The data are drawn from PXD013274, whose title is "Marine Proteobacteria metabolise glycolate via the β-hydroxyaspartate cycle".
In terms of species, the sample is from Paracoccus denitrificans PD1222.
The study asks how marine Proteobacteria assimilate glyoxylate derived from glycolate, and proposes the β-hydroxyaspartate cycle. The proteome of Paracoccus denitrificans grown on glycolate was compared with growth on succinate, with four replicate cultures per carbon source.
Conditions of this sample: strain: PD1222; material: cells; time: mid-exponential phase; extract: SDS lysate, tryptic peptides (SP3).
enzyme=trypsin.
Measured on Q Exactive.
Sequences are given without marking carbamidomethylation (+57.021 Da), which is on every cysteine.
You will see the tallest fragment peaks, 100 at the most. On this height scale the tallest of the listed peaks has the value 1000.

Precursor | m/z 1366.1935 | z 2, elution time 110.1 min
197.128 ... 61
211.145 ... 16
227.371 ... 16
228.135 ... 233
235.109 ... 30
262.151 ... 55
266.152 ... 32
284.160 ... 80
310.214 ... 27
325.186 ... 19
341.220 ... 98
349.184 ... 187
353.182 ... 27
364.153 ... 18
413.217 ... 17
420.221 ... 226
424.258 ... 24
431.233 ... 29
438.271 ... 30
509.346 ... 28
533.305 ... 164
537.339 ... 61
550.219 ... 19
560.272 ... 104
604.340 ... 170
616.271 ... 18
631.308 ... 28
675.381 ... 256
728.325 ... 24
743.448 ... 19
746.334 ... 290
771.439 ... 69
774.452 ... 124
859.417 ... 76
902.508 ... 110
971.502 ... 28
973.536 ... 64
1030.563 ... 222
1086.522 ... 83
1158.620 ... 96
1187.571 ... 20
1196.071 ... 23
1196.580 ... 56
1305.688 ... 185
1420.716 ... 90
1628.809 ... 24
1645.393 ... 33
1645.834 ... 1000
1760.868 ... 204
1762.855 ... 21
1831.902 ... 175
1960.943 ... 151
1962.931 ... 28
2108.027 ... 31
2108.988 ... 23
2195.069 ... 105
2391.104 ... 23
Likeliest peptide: LNLPVSFEADPQDFQGAQVAALASSR (confidence 99%)
PTMs: none
Calculated mass: 2730.3613 Da
Precursor error: +4.1 ppm
Explained intensity: 87%
Fragment annotation: [(262.151, "y2"), (349.184, "y3"), (420.221, "y4"), (533.305, "y5"), (604.340, "y6"), (675.381, "y7"), (774.452, "y8"), (902.508, "y9"), (973.536, "y10"), (1030.563, "y11"), (1158.620, "y12"), (1305.688, "y13"), (1420.716, "y14"), (1645.834, "y16"), (1760.868, "y17"), (1831.902, "y18"), (1960.943, "y19"), (2108.027, "y20"), (2195.069, "y21"), (1196.071, "y23++"), (228.135, "b2"), (341.220, "b3"), (438.271, "b4"), (537.339, "b5"), (771.439, "b7"), (1628.809, "y16-NH3"), (1187.571, "y23-NH3++"), (509.346, "a5"), (743.448, "a7"), (197.128, "internal PV"), (211.145, "internal LP"), (235.109, "internal SF"), (266.152, "internal PVS-H2O"), (284.160, "internal PVS"), (310.214, "internal LPV"), (325.186, "internal NLP"), (364.153, "internal SFE"), (424.258, "internal NLPV"), (431.233, "internal PVSF"), (560.272, "internal PVSFE"), (616.271, "internal PQDFQ"), (631.308, "internal PVSFEA"), (1196.580, "y23++ 13C")]